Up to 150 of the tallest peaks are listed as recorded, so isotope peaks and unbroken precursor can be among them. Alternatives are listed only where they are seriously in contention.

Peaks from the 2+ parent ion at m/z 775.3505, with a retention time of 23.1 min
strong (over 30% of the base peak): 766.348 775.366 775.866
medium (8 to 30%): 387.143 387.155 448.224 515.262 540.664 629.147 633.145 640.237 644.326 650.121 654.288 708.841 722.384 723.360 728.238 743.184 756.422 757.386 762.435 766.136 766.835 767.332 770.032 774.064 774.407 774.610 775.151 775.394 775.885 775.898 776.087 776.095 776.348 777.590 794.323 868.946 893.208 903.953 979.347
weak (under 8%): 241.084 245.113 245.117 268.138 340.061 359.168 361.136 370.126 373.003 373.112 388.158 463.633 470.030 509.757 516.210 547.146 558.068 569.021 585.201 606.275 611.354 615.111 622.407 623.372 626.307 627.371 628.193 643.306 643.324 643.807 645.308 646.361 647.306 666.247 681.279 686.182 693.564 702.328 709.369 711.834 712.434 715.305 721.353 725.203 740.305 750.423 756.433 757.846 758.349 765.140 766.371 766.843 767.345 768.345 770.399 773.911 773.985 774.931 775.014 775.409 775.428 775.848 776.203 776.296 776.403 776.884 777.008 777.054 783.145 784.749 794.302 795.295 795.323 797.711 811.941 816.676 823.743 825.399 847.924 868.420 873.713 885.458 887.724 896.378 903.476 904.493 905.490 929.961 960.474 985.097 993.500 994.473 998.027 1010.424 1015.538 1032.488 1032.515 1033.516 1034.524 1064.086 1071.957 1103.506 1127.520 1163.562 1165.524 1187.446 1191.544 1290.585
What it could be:
1) QEEMEFIQRGGPE | 90%
Modifications: none | Elemental formula: C65H100N18O24S | Mass error: -0.9 ppm | Explained intensity: 14% | Bonds covered: 8 of 12 | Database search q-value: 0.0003 | Neutral mass: 1548.686 Da | Residues the ladder does not order: Q1-E3, P12-E13
Peak identities:
y2 +PE 245.113
y5 +RGG 515.262
y6 +Q 643.324
y8 +FI 903.476
y9 +E 1032.515
y10 +M 1163.562
b3 +QEE 387.155
b6 +MEF 794.302
b9 +IQR 1191.544
y8-18 885.458
y12-18(2+) 702.328
b2-17 241.084
b3-17 370.126
prec-18(2+) 766.348
prec-17(2+) 766.835
b3+i 388.158
prec-18(2+)+i 766.843
prec-18(2+)+2i 767.345

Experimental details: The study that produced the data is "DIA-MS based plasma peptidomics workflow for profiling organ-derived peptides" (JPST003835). In terms of species, the sample is from Mus musculus. Conditions of this sample: material: liver; extract: endogenous peptide extract. Protease digestion: not performed. The measurements were made on timsTOF HT.